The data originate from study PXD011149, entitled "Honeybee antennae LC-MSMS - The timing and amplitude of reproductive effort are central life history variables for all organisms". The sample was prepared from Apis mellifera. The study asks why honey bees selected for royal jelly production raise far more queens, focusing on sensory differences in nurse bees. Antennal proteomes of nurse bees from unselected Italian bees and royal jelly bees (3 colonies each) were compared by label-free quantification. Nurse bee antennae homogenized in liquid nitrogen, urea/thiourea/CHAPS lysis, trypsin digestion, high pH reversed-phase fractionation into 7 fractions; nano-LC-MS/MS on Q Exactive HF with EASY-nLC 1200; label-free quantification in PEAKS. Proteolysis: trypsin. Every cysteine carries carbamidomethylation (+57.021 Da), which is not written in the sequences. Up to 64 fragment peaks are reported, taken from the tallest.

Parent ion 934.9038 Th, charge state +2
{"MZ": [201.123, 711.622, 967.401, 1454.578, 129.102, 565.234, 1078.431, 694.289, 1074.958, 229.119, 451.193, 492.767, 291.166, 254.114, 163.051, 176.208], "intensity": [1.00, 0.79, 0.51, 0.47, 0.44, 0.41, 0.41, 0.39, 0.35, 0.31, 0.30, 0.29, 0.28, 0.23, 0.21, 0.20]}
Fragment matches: y3 +SGK (291.17), y4 +C (451.19), y5 +N (565.23), y6 +E (694.29), y8 +CI (967.40), b2 +DI (229.12), y1-18 (129.10), y9-17 (1078.43), a2 (201.12)
Possible identities:
1. DISTEEVQCIENCSGK (highly likely, 90%)
Mods: only the fixed ones; Calculated mass: 1867.7928 Da; Mass error: +0.1 ppm; Bonds covered: 6 of 15; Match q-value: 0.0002; Protein: Mitochondrial import inner membrane translocase subunit (LOC726131, A0A7M7FZZ9); Position in protein: 35-50; Taxon: Apis mellifera; Precursor neutral mass: 1867.793 Da; Residues whose order the peaks leave open: D1-I2, S3-Q8, C9-I10, S14-K16